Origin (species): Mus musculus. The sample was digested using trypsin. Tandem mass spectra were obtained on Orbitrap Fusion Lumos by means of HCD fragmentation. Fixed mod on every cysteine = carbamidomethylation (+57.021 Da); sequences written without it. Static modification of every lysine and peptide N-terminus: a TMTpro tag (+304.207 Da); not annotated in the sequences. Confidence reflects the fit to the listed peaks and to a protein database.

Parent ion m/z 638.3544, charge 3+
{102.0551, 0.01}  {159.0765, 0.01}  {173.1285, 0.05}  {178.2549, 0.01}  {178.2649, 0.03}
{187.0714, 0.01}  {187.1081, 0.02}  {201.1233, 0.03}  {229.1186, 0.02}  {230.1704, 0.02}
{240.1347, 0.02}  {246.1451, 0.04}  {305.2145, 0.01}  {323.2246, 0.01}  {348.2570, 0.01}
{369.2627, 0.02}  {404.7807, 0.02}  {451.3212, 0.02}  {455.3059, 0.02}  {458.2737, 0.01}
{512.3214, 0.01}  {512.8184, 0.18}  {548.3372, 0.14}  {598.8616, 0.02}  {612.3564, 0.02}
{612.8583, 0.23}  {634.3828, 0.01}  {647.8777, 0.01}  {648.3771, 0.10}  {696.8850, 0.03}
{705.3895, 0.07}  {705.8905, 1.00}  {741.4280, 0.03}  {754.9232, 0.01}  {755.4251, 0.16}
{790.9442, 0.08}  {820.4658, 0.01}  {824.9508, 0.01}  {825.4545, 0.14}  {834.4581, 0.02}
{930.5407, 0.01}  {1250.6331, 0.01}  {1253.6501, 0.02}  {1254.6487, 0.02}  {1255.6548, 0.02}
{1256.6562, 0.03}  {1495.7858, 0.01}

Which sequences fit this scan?
KATDAEADVASLN
Confidence: very high

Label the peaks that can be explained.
{"102.0551": "imm(E)", "159.0765": "int AS", "173.1285": "int SL-CO", "187.0714": "int DA", "201.1233": "int SL", "229.1186": "y2-NH3", "246.1451": "y2", "305.2145": "cleaved tag", "369.2627": "b1^2", "404.7807": "b2^2", "455.3059": "b3^2", "512.8184": "b4^2", "548.3372": "b5^2", "612.8583": "b6^2", "648.3771": "b7^2", "696.8850": "b8-H2O^2", "705.8905": "b8^2", "755.4251": "b9^2", "790.9442": "b10^2", "825.4545": "b11-H2O^2", "834.4581": "b11^2"}

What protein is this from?
Tropomyosin beta chain (Tpm2, P58774), residues 77 to 89 (shared; other genes: 1).

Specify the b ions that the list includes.
b1, b2, b3, b4, b5, b6, b7, b8, b9, b10 and b11.

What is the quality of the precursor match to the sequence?
A theoretical m/z of 638.3539 puts the error at +0.8 ppm.